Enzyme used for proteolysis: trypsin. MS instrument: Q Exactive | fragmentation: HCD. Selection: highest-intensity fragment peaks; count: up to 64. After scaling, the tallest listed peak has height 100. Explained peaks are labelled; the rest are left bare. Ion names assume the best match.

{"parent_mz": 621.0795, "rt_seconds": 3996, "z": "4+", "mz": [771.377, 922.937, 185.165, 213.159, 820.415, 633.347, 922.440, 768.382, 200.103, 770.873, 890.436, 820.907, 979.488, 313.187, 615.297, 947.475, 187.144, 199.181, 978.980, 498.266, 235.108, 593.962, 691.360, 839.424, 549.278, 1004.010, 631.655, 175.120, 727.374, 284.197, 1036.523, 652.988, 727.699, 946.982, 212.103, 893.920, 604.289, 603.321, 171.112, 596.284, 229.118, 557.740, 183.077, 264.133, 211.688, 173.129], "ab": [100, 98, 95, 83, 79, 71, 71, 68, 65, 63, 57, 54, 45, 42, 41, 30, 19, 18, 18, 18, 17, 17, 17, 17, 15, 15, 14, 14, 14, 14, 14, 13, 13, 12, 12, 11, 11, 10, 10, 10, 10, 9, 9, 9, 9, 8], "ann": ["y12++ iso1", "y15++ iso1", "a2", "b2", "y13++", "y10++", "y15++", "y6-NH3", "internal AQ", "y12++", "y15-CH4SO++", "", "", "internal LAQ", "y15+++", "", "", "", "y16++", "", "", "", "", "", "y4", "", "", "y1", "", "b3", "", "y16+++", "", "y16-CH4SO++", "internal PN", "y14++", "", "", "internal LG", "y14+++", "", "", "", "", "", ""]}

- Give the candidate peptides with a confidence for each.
  VLAQLLGM[Oxidation]VC[Carbamidomethyl]DVRPQVHPNYR, probability 0.99

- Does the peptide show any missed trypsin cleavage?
  There are none.

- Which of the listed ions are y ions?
  y1, y4, y10, y12, y13, y14, y15 and y16.

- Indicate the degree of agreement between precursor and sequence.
  Theoretical m/z 621.0768; mass error +4.4 ppm.